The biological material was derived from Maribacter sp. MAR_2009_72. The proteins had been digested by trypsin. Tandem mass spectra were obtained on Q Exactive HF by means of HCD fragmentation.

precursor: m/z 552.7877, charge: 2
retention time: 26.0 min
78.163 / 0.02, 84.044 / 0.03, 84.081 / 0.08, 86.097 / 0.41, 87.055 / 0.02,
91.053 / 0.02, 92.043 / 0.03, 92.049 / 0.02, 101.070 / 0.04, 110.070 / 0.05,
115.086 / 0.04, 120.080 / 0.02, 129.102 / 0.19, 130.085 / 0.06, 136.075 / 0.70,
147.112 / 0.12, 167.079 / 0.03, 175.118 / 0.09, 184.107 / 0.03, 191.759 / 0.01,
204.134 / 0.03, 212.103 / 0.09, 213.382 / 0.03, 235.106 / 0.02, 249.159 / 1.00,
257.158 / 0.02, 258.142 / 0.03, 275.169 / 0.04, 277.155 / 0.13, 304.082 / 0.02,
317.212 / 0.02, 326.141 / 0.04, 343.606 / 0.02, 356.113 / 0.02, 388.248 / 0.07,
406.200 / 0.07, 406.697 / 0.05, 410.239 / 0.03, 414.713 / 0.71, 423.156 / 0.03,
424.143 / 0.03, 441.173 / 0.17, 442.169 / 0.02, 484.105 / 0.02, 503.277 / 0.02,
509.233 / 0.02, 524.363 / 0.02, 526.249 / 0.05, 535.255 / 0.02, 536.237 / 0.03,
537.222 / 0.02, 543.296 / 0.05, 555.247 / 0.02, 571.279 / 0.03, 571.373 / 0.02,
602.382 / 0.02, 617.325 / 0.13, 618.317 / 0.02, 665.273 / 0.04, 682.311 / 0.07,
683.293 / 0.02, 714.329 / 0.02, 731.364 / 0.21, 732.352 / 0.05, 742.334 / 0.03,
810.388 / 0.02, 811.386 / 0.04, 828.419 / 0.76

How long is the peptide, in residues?
9 residues in total.

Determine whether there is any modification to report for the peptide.
None to report.

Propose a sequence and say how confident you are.
YIPNNDLQK
How sure: 99%

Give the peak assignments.
147.112 -> y_1+ | 275.169 -> y_2+ | 388.248 -> y_3+ | 503.277 -> y_4+ | 617.325 -> y_5+ | 731.364 -> y_6+ | 828.419 -> y_7+ | 414.713 -> y_7++ | 277.155 -> b_2+ | 129.102 -> y_1-H2O+ | 130.085 -> y_1-NH3+ | 257.158 -> y_2-H2O+ | 258.142 -> y_2-NH3+ | 714.329 -> y_6-NH3+ | 811.386 -> y_7-NH3+ | 406.200 -> y_7-NH3++ | 249.159 -> a_2+ | 184.107 -> PN-CO internal | 212.103 -> PN internal | 441.173 -> PNND internal | 682.311 -> PNNDLQ internal | 84.044 -> imm(Q-NH3) | 84.081 -> imm(K-NH3) | 86.097 -> imm(L/I) | 87.055 -> imm(N) | 101.070 -> imm(Q) | 136.075 -> imm(Y)